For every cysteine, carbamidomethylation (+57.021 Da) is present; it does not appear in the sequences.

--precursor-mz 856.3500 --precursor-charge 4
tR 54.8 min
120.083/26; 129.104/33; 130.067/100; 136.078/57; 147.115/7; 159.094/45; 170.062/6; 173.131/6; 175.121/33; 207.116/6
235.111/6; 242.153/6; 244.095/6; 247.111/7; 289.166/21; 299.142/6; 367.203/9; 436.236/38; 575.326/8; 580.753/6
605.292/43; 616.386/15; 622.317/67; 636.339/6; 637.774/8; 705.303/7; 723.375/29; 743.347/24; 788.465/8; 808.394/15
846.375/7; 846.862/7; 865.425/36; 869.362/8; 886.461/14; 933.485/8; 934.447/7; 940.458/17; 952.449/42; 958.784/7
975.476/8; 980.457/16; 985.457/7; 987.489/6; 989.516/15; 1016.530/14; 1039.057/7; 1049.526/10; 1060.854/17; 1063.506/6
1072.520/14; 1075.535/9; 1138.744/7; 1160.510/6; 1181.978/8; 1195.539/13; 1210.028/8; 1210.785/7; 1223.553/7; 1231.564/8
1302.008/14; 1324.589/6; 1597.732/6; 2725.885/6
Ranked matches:
1. FSTWDRDHDNYEGNCAEEDQSGWWFNR as its M+1 isotope - 85%
2. anything else - 15%
Modified residues: only the fixed ones
Formula: C148H193N43O51S
Calculated mass: 3420.3551 Da
Bond coverage: 13 of 26
Assignments:
622.317 → y4
136.078 → imm. Y
159.094 → imm. W
605.292 → y4-17
952.449 → y7
436.236 → y3
865.425 → y6
175.121 → y1
120.083 → imm. F
289.166 → y2
808.394 → y5
1195.539 → y9
869.362 → b14(2+)
637.774 → b10(2+)
934.447 → y7-18
244.095 → internal DQ
235.111 → b2
207.116 → a2
1324.589 → y10
580.753 → b9(2+)

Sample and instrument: Organism: Homo sapiens. Digested with trypsin. The method of fragmentation was HCD.